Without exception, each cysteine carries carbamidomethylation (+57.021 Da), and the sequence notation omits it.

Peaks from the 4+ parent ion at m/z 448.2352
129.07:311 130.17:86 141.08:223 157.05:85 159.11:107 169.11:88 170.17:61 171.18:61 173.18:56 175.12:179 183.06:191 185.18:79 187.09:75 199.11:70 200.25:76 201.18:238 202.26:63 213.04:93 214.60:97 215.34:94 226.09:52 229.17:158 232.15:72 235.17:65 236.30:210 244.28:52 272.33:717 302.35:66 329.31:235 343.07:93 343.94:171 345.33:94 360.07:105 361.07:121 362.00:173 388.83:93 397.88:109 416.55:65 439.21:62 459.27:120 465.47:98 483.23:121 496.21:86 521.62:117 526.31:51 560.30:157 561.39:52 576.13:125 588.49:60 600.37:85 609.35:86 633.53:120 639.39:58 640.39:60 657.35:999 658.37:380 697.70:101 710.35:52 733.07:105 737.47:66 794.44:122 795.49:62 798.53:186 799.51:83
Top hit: IDPAKDADGLHPTNLGR - 99%
Modifications: none
Precursor mass error: -0.1 ppm
Bond coverage: 12 of 16
Measured neutral mass: 1788.912 Da
Ions assigned: [(657.35, "y6"), (658.37, "y6 isotope"), (201.18, "a2"), (329.31, "y6^2"), (175.12, "y1"), (229.17, "b2"), (560.30, "y5"), (576.13, "y11^2"), (794.44, "y7"), (459.27, "y4"), (633.53, "y12^2"), (521.62, "y15^3"), (397.88, "y7^2"), (733.07, "y14^2"), (697.70, "y13^2"), (345.33, "y3"), (232.15, "y2"), (795.49, "y7 isotope"), (639.39, "y6-18"), (173.18, "y3^2"), (561.39, "y5 isotope")]

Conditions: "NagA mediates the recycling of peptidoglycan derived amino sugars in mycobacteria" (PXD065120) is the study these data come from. Species of origin: Mycolicibacterium smegmatis. Sample conditions: material: whole cells; medium: Middlebrook 7H9; time: mid-exponential phase (OD600 0.8); genotype: wild type. Digestion was done with trypsin. Instrument: Orbitrap Fusion. Fragments were measured at unit resolution, so match them within 0.5 m/z.